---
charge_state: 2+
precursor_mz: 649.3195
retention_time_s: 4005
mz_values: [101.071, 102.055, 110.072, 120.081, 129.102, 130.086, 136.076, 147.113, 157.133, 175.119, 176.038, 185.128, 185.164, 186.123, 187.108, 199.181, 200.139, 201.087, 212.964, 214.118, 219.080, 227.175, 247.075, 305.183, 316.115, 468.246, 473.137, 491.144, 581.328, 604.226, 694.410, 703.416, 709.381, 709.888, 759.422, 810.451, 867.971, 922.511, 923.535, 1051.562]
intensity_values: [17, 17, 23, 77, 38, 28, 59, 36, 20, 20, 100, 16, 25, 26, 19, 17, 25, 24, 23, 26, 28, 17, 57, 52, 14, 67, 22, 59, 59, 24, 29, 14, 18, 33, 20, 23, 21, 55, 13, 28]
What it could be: {"[+27.9949]-M[+15.9949]AEDLILYGTK": "90%"}
Modified residues: formylation on the N-terminus and oxidation on M1; Monoisotopic mass: 1296.6272 Da; Explained intensity: 64%; Bond coverage: 9 of 10; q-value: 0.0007; Protein match: Argininosuccinate lyase (ASL, Q3SZJ0); Protein's organism: Bos taurus
Annotated peaks: {"176.038": "b1", "468.246": "y4", "491.144": "b4", "136.076": "imm(Y)", "581.328": "y5", "247.075": "b2", "922.511": "y8", "305.183": "y3", "129.102": "y1-H2O", "147.113": "y1", "694.410": "y6", "130.086": "y1-NH3", "219.080": "a2", "1051.562": "y9", "604.226": "b5", "201.087": "internal-AE", "473.137": "b4-H2O", "199.181": "internal-LI-CO", "102.055": "imm(E)", "227.175": "internal-LI", "316.115": "internal-AED"}

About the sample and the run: The origin of the sample is Bos taurus. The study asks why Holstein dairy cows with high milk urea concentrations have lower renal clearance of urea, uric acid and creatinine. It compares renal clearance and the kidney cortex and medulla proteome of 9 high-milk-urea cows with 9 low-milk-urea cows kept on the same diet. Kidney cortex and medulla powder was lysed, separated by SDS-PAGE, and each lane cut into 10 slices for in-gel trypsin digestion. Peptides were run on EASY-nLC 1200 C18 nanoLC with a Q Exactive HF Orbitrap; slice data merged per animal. Sample conditions: strain: German Holstein; material: kidney cortex and medulla; medium: total mixed ration, 15% crude protein. Enzyme: trypsin. Data acquired on Q Exactive HF.